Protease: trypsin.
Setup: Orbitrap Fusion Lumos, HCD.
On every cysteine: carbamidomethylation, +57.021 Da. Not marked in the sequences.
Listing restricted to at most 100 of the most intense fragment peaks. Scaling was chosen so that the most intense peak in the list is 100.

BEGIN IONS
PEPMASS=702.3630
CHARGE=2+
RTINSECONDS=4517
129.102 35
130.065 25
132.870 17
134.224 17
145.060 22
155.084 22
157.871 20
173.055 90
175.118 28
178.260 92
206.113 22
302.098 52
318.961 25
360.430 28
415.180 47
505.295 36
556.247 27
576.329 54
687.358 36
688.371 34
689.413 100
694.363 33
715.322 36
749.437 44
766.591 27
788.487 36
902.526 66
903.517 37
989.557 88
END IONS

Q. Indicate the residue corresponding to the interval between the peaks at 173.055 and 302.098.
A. Gap of 129.043 observed, consistent with residue mass 129.043 for glutamate (E).

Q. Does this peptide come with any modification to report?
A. Yes. On the peptide: carbamylation on the N-terminus.

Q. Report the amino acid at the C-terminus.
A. Lysine, i.e. K.

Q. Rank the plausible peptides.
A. [Carbamyl]-EELSNVLAAMRK 90%

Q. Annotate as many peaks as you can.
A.
- 505.295: y4
- 576.329: y5 +A
- 689.413: y6 +L
- 788.487: y7 +V
- 902.526: y8 +N
- 989.557: y9 +S
- 173.055: b1 +[Carbamyl]-E
- 302.098: b2 +E
- 415.180: b3 +L
- 715.322: b6 +SNV
- 129.102: y1-H2O
- 145.060: a1

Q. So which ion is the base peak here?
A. m/z 689.413 = y6; the last 6 residues (LAAMRK), charge 1+.